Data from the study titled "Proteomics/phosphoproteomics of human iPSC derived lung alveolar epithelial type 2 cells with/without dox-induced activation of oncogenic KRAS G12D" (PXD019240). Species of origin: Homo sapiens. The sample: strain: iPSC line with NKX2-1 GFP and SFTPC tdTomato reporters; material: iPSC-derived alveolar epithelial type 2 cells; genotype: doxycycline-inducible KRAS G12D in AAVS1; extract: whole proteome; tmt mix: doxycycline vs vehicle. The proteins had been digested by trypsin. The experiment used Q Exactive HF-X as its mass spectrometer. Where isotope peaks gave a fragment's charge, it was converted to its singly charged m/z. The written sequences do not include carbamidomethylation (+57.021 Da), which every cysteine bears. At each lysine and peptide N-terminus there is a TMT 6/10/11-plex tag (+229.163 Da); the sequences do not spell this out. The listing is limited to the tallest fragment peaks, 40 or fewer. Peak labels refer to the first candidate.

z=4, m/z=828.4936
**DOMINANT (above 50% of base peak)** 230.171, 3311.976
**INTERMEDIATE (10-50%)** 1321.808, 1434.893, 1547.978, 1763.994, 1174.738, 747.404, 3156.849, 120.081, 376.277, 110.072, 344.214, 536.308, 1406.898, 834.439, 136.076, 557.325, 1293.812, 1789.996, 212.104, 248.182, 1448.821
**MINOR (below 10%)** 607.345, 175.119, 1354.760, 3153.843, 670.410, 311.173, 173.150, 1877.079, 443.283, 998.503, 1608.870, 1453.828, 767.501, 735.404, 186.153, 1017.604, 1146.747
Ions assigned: 376.28 (y1 +K); 536.31 (y2 +C); 747.40 (y4 +PN); 834.44 (y5 +S); 1354.76 (y7 +KY); 1453.83 (y8 +V); 1763.99 (y11 +PNV); 1877.08 (y12 +I); 344.21 (b1 +N); 443.28 (b2 +V); 557.33 (b3 +N); 670.41 (b4 +I); 1174.74 (b6 +FK); 1321.81 (b7 +F); 1434.89 (b8 +I); 1547.98 (b9 +I); 1146.75 (a6); 1293.81 (a7); 1406.90 (a8); 212.10 (internal PN); 311.17 (internal PNV); 767.50 (internal PNVVK); 120.08 (imm F); 136.08 (imm Y); 230.17 (intact tag)
Candidate: NVNIFKFIIPNVVKYSPNCK
Assignment confidence: 0.99
Competing matches: none
Modified residues: only the fixed ones
Monoisotopic mass: 3309.9447 Da
Share of listed intensity explained: 72%
Bond coverage: 14 of 19
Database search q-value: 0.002
Measured neutral mass: 3309.945 Da
Stretches of unproven order: F5-K6, P10-V12, K14-Y15, P17-N18